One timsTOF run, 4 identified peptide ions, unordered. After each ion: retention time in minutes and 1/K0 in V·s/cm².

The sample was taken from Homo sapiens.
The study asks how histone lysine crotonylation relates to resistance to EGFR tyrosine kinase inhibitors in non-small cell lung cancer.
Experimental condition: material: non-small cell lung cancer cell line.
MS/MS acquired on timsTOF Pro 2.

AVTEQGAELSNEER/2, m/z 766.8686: 13.0 min, 1/K0 0.999
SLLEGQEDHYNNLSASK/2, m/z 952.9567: 22.1 min, 1/K0 1.164
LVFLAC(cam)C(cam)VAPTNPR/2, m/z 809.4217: 42.6 min, 1/K0 1.075
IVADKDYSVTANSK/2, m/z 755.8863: 12.3 min, 1/K0 1.026